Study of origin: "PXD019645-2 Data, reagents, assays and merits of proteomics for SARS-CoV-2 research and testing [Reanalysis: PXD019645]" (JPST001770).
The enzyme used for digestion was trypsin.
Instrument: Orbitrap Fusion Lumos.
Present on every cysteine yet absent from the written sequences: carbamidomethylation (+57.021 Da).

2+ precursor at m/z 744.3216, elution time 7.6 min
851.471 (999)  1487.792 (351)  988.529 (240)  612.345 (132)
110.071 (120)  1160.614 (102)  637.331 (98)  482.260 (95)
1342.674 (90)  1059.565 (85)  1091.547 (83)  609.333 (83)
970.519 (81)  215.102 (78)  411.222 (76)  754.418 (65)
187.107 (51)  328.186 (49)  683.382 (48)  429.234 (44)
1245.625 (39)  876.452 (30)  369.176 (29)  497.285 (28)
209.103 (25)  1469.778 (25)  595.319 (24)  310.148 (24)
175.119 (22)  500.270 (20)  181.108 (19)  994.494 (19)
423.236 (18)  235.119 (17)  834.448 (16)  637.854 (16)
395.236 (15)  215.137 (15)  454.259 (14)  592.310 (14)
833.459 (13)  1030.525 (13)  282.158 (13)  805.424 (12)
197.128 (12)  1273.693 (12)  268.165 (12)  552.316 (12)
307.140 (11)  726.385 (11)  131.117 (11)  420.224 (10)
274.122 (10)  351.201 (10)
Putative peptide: LCSIQSENMM[Oxidation]MK (doubtful); or LCSIQSENM[Oxidation]MMK (doubtful); or LCSIQSENMMM[Oxidation]K (doubtful)
Peak annotations (top candidate): 274.12 is b2+